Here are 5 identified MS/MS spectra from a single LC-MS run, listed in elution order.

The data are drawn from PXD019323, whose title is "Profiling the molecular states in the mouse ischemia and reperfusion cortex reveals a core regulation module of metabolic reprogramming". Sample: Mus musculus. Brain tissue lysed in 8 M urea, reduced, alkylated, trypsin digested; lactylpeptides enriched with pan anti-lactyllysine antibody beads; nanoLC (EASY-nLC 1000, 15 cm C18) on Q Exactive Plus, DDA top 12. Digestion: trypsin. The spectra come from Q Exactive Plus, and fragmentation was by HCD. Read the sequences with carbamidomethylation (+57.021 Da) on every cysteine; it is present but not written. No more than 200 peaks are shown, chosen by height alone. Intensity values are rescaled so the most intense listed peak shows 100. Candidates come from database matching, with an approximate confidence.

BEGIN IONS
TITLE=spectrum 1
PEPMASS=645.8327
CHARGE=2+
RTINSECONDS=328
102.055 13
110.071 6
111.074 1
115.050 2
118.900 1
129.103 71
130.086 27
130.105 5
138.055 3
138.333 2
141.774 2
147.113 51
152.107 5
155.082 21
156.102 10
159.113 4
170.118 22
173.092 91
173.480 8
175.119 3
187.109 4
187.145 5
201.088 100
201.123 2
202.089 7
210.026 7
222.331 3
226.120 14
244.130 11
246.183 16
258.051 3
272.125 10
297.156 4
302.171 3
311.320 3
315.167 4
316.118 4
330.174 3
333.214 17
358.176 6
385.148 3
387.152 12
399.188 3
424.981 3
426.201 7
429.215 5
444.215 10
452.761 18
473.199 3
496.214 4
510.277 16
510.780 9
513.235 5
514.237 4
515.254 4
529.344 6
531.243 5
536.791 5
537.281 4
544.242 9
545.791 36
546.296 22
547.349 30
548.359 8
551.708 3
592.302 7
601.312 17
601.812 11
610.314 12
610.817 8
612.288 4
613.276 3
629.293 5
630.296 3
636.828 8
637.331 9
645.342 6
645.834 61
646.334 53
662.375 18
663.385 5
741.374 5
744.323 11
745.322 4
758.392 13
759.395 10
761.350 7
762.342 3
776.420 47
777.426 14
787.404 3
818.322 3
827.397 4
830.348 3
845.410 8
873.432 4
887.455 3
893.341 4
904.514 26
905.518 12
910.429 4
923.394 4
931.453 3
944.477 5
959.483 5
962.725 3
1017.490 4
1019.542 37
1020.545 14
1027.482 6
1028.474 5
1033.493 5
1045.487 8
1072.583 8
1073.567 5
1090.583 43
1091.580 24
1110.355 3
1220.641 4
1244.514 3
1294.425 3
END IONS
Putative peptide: AEADKNDK[+86.0368]SVK (90%)
Mods: hydroxyisobutyrylation on K8
Calculated mass: 1289.6463 Da
Source protein: Heat shock protein HSP 90-alpha (Hsp90aa1, P07901)
Fragment matches: 102.055 imm(E); 129.103 y1-H2O; 130.086 y1-NH3; 130.105 y1-H2O 13C; 147.113 y1; 159.113 int(SV-CO); 173.092 a2; 187.109 int(SV); 201.088 b2; 202.089 b2 13C; 244.130 a3; 246.183 y2; 272.125 b3; 302.171 int(K[+86.0368]S); 315.167 int(ADK); 316.118 int(EAD); 333.214 y3; 358.176 int(DKN); 387.152 b4; 429.215 int(ADKN); 444.215 int(NDK[+86.0368]); 452.761 y7++; 473.199 int(DKND); 510.277 y8++; 510.780 y8++ 13C; 515.254 b5; 529.344 y4-H2O; 531.243 int(NDK[+86.0368]S); 536.791 y9-H2O++; 537.281 y9-NH3++; 545.791 y9++; 546.296 y9++ 13C; 547.349 y4; 601.312 y10-H2O++; 601.812 y10-H2O++ 13C; 610.314 y10++; 610.817 y10++ 13C; 629.293 b6; 630.296 b6 13C; 636.828 prec-H2O++; 637.331 prec-H2O++ 13C; 645.834 prec++; 646.334 prec++ 13C; 662.375 y5; 663.385 y5 13C; 744.323 b7; 745.322 b7 13C; 776.420 y6; 777.426 y6 13C; 904.514 y7; 905.518 y7 13C; 1017.490 a9; 1019.542 y8; 1020.545 y8 13C; 1027.482 b9-H2O; 1045.487 b9; 1090.583 y9; 1091.580 y9 13C

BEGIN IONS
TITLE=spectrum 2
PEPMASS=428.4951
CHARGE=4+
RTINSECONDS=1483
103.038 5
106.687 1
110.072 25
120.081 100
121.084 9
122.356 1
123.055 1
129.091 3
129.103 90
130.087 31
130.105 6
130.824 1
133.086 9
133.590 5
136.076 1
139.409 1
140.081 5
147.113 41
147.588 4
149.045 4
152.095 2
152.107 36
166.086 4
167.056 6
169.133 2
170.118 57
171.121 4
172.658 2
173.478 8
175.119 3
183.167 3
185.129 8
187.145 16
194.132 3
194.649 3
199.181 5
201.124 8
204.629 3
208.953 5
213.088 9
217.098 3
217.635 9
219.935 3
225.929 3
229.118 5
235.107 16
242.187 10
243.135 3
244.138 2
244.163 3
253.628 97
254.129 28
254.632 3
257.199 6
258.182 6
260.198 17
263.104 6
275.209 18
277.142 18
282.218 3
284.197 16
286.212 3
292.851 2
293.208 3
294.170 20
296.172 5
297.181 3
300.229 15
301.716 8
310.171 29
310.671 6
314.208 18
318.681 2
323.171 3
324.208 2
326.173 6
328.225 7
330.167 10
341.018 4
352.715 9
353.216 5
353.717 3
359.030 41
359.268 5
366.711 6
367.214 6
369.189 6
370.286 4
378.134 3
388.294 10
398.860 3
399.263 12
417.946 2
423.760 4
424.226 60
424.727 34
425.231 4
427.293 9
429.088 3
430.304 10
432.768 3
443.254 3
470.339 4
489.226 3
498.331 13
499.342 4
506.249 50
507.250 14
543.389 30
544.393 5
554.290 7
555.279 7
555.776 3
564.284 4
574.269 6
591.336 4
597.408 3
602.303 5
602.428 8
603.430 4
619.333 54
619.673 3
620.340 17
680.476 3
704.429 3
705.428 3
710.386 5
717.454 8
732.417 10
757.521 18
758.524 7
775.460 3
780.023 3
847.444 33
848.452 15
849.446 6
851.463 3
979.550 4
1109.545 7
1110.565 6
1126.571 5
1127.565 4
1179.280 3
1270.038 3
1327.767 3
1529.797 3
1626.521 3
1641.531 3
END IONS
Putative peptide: HRPDLIDFDK[+86.0368]LKK (90%)
Mods: hydroxyisobutyrylation on K10
Calculated mass: 1709.9465 Da
Source protein: Spectrin beta chain, non-erythrocytic 1 (Sptbn1, Q62261)
Fragment matches: 110.072 imm(H); 120.081 imm(F); 121.084 imm(F) 13C; 129.103 y1-H2O; 130.087 y1-NH3; 130.105 y1-H2O 13C; 147.113 y1; 147.588 b2++; 194.649 y3++; 201.124 int(DL-CO); 213.088 int(PD); 229.118 int(DL); 235.107 int(DF-CO); 242.187 int(LK); 253.628 b4++; 254.129 b4++ 13C; 254.632 b4++ 13C2; 257.199 y2-H2O; 258.182 y2-NH3; 263.104 int(DF); 275.209 y2; 277.142 b2-NH3; 294.170 b2; 300.229 int(K[+86.0368]L-CO); 301.716 y4++; 310.171 b5++; 310.671 b5++ 13C; 326.173 int(PDL); 328.225 int(K[+86.0368]L); 330.167 int(DK[+86.0368]); 366.711 b6++; 367.214 b6++ 13C; 369.189 int(RPD); 378.134 int(DFD); 388.294 y3; 423.760 y6-H2O++; 424.226 b7++; 424.727 b7++ 13C; 425.231 b7++ 13C2; 432.768 y6++; 443.254 int(DK[+86.0368]L); 489.226 b4-NH3; 506.249 b4; 507.250 b4 13C; 555.279 b9++; 555.776 b9++ 13C; 591.336 a5; 602.303 b5-NH3; 602.428 y4; 603.430 y4 13C; 619.333 b5; 620.340 b5 13C; 717.454 y5; 732.417 b6; 847.444 b7; 848.452 b7 13C; 979.550 y7; 1109.545 b9

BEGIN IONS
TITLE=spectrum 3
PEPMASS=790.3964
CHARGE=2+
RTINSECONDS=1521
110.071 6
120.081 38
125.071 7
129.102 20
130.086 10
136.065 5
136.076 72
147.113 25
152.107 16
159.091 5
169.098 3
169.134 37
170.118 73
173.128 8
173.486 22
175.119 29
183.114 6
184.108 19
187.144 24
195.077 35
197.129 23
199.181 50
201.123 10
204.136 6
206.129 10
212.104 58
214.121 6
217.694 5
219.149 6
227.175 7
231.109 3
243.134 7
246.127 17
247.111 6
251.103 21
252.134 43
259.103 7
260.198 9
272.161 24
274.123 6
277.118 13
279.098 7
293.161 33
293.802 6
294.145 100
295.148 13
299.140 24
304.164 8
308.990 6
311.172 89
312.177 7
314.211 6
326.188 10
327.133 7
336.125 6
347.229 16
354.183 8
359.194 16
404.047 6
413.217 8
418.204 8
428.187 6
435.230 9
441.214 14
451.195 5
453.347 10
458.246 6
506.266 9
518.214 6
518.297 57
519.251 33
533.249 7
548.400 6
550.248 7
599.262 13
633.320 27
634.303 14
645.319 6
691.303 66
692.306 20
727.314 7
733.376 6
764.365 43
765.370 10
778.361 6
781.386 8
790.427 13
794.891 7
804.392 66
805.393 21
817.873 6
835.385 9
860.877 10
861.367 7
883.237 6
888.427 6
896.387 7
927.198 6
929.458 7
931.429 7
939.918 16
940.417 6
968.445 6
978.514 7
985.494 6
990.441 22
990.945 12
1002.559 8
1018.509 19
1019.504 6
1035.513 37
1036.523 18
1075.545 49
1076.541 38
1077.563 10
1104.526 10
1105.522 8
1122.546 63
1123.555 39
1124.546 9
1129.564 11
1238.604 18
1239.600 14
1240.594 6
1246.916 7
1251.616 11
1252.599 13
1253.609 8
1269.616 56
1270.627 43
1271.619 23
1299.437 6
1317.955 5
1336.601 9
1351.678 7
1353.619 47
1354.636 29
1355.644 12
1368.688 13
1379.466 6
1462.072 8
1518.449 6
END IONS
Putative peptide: NPVFSGK[+86.0368]MDGNSLK (90%)
Mods: hydroxyisobutyrylation on K7
Calculated mass: 1578.7712 Da
Source protein: G protein-regulated inducer of neurite outgrowth 1 (Gprin1, Q3UNH4)
Fragment matches: 120.081 imm(F); 129.102 y1-H2O; 130.086 y1-NH3; 147.113 y1; 184.108 a2; 195.077 b2-NH3; 212.104 b2; 259.103 int(GNS); 260.198 y2; 293.161 b3-H2O; 294.145 b3-NH3; 295.148 b3-NH3 13C; 311.172 b3; 312.177 b3 13C; 347.229 y3; 359.194 int(SGK[+86.0368]); 441.214 b4-NH3; 458.246 b4; 506.266 int(FSGK[+86.0368]); 518.297 y5; 633.320 y6; 733.376 y13++; 764.365 y7; 765.370 y7 13C; 781.386 prec-H2O++; 929.458 b8-H2O; 1035.513 y9; 1036.523 y9 13C; 1104.526 y10-H2O; 1105.522 y10-H2O 13C; 1122.546 y10; 1123.555 y10 13C; 1251.616 y11-H2O; 1252.599 y11-NH3; 1253.609 y11-NH3 13C; 1269.616 y11; 1270.627 y11 13C; 1351.678 y12-NH3; 1368.688 y12

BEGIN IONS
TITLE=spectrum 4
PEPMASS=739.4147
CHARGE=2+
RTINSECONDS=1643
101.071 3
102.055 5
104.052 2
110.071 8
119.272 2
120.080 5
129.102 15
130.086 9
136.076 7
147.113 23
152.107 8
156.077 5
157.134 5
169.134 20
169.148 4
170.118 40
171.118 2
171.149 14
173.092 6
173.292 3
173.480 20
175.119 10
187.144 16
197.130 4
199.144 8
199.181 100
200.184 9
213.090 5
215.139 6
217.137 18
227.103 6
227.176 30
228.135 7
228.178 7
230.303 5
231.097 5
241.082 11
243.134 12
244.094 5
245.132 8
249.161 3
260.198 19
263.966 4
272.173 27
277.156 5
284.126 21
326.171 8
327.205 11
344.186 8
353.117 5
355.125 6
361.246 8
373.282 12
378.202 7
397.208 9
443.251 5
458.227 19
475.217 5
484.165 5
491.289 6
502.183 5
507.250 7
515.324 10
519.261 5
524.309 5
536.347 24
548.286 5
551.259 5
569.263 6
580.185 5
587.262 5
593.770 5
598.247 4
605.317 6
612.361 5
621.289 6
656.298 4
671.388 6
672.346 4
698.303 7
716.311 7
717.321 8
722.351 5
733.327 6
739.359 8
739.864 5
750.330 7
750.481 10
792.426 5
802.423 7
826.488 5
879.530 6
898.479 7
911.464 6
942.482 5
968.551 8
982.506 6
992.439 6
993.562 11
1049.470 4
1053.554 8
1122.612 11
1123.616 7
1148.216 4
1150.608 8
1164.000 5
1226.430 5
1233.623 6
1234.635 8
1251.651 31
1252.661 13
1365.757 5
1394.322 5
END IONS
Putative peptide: LIEENEK[+86.0368]YILK (90%)
Mods: hydroxyisobutyrylation on K7
Calculated mass: 1476.8076 Da
Source protein: Neural cell adhesion molecule 2 (Ncam2, O35136)
Fragment matches: 102.055 imm(E); 129.102 y1-H2O; 130.086 y1-NH3; 136.076 imm(Y); 147.113 y1; 199.181 a2; 200.184 a2 13C; 227.176 b2; 228.178 b2 13C; 260.198 y2; 373.282 y3; 458.227 int(NEK[+86.0368]); 491.289 int(K[+86.0368]YI); 502.183 int(EENE); 507.250 int(EK[+86.0368]Y); 536.347 y4; 621.289 int(NEK[+86.0368]Y); 750.481 y5; 879.530 y6; 942.482 b7; 993.562 y7; 1122.612 y8; 1123.616 y8 13C; 1234.635 y9-NH3; 1251.651 y9; 1252.661 y9 13C

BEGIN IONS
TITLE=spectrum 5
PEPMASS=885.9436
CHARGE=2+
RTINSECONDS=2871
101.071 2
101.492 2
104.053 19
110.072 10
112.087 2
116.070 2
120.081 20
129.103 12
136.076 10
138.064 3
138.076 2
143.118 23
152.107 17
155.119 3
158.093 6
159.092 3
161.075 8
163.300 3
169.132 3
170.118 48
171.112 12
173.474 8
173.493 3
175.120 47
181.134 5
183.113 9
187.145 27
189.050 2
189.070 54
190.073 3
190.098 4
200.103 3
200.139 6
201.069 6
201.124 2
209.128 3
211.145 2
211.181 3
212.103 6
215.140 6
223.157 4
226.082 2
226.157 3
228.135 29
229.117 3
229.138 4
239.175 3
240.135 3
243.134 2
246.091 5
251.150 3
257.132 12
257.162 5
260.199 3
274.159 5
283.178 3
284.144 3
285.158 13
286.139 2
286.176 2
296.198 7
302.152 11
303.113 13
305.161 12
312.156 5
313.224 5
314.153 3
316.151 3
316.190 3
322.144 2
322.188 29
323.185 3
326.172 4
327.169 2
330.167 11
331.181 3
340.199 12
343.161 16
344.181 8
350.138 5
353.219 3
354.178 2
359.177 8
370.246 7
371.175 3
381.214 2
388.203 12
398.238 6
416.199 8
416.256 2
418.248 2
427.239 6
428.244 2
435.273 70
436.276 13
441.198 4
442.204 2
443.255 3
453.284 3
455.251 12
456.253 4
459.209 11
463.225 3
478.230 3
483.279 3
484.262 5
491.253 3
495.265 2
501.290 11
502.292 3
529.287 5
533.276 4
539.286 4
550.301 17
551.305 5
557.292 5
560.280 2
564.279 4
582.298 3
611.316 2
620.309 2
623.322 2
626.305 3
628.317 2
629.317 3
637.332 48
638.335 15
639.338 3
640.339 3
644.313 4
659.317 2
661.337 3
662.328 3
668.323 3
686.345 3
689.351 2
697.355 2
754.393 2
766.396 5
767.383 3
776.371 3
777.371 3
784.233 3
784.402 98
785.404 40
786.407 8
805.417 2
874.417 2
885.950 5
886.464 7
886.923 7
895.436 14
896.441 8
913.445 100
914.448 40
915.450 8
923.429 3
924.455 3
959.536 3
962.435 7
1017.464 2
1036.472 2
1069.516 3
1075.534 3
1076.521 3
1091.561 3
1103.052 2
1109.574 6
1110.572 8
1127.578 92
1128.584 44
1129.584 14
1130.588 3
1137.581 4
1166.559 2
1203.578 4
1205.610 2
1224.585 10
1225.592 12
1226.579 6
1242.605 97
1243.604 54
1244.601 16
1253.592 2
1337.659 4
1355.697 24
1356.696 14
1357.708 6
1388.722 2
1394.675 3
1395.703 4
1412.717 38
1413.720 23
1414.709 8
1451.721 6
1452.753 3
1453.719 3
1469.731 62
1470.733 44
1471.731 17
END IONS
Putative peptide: MGIGGLDK[+86.0368]EFSDIFR (90%)
Mods: hydroxyisobutyrylation on K8
Calculated mass: 1769.8658 Da
Source protein: Vesicle-fusing ATPase (Nsf, P46460)
Fragment matches: 104.053 imm(M); 112.087 imm(R-NH3); 120.081 imm(F); 143.118 int(GI-CO); 158.093 y1-NH3; 161.075 a2; 171.112 int(GI); 175.120 y1; 189.070 b2; 190.073 b2 13C; 201.124 int(LD-CO); 228.135 int(GIG); 229.117 int(LD); 229.138 int(GIG) 13C; 274.159 a3; 284.144 b3-H2O; 285.158 int(GIGG); 286.139 int(GLD); 302.152 b3; 305.161 y2-NH3; 316.151 int(SDI); 316.190 int(K[+86.0368]E-CO); 322.188 y2; 326.172 int(K[+86.0368]E-H2O); 330.167 int(DK[+86.0368]); 331.181 a4; 343.161 int(GGLD); 344.181 int(K[+86.0368]E); 350.138 int(FSD); 359.177 b4; 388.203 a5; 416.199 b5; 418.248 y3-NH3; 435.273 y3; 436.276 y3 13C; 441.198 int(DK[+86.0368]E-H2O); 442.204 int(DK[+86.0368]E-H2O) 13C; 459.209 int(DK[+86.0368]E); 491.253 int(K[+86.0368]EF); 501.290 a6; 502.292 a6 13C; 529.287 b6; 533.276 y4-NH3; 550.301 y4; 551.305 y4 13C; 620.309 y5-NH3; 626.305 b7-H2O; 637.332 y5; 638.335 y5 13C; 639.338 y5 13C2; 644.313 b7; 766.396 y6-H2O; 784.402 y6; 785.404 y6 13C; 786.407 y6 13C2; 895.436 y7-H2O; 896.441 y7-H2O 13C; 913.445 y7; 914.448 y7 13C; 915.450 y7 13C2; 1109.574 y8-H2O; 1110.572 y8-H2O 13C; 1127.578 y8; 1128.584 y8 13C; 1129.584 y8 13C2; 1130.588 y8 13C3; 1203.578 b11-H2O; 1224.585 y9-H2O; 1225.592 y9-H2O 13C; 1242.605 y9; 1243.604 y9 13C; 1244.601 y9 13C2; 1355.697 y10; 1356.696 y10 13C; 1357.708 y10 13C2; 1412.717 y11; 1413.720 y11 13C; 1451.721 y12-H2O; 1469.731 y12; 1470.733 y12 13C; 1471.731 y12 13C2